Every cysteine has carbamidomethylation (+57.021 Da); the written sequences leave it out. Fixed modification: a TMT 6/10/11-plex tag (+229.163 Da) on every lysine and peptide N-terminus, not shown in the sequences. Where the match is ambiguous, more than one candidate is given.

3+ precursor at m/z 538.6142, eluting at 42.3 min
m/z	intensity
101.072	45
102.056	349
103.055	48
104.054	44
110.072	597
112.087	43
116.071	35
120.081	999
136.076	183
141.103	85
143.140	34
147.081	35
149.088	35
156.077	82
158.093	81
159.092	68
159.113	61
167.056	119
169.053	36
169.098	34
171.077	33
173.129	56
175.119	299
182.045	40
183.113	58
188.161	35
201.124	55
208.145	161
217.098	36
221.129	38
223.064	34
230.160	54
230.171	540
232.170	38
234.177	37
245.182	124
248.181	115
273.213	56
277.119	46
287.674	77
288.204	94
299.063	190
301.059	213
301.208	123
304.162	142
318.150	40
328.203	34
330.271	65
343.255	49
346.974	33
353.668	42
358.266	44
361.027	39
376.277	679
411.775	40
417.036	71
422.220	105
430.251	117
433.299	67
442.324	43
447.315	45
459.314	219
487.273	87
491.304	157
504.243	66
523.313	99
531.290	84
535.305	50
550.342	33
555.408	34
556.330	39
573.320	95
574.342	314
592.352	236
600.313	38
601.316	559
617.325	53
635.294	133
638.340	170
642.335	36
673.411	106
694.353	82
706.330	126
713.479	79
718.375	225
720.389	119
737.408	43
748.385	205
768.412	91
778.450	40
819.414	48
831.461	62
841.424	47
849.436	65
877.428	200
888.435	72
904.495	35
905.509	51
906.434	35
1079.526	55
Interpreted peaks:
mz,ion
102.06,E immonium
104.05,M immonium
120.08,F immonium
230.17,tag ion
273.21,a1
301.21,b1
358.27,y1-H2O
376.28,y1
430.25,b2
459.31,y2-CH4SO
487.27,b3
523.31,y2
573.32,a4
574.34,y3-CH4SO
601.32,b4
638.34,y3
673.41,y4-CH4SO
720.39,y4-NH3
737.41,y4
748.39,b5
849.44,a6
877.43,b6
Best hit: AEGNFEVDM(ox)K
Match probability: 0.99
Runners-up: none found
Mods: oxidation on M9
Molecular formula: C64[13C]8H114N14[15N]2O23S
Mass error: +2.2 ppm
Explained intensity: 45%
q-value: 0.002
Order not shown by the fragments: none

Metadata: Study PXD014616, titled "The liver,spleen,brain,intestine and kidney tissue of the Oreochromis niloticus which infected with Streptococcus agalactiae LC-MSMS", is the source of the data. Sample organism: Oreochromis niloticus niloticus. Recorded for this sample: fraction: 5. Enzymatic digestion was performed using trypsin. Instrument and fragmentation method: Q Exactive, HCD.